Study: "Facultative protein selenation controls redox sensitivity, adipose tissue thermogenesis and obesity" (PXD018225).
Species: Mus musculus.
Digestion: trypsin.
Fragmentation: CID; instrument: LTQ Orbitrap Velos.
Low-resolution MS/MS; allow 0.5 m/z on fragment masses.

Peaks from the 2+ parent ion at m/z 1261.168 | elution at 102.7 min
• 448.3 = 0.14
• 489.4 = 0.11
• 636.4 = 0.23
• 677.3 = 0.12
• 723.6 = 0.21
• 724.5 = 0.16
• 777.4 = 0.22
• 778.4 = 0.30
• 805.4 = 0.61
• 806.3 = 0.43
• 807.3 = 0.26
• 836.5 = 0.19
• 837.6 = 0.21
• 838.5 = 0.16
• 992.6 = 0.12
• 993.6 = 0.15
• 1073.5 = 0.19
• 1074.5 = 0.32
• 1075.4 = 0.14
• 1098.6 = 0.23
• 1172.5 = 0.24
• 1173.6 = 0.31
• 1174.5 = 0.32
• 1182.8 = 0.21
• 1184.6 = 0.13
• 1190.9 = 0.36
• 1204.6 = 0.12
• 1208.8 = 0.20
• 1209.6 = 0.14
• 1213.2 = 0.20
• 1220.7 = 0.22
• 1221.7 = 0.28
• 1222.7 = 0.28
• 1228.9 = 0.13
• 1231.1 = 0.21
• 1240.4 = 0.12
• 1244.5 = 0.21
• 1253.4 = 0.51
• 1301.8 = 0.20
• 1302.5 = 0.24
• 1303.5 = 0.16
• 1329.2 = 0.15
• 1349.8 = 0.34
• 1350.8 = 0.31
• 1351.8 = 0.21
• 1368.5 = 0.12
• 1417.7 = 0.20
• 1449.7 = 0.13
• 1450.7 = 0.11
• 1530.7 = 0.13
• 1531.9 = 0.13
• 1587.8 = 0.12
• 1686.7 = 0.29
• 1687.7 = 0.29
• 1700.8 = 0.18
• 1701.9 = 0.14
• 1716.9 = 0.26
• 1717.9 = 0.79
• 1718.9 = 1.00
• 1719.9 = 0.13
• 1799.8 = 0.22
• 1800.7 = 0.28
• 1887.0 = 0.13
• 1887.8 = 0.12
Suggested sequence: [+229.1629]-AFC[+125.0477]EPGNVENNGVLSFIK[+229.1629] (0.99)
Calculated mass: 2520.3088 Da; Share of listed intensity explained: 23%; Bond coverage: 10 of 17; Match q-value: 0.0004; Taxon: Mus musculus; Order not shown by the fragments: A1-F2, C3-E4, P5-N7, G12-V13, I17-K18
Matched peaks: {"489.4": "y2", "636.4": "y3", "723.6": "y4", "836.5": "y5", "992.6": "y7", "1220.7": "y9", "1349.8": "y10", "1716.9": "y14", "448.3": "b2", "805.4": "b4", "1073.5": "b7", "1172.5": "b8", "777.4": "a4", "1350.8": "y10 iso1"}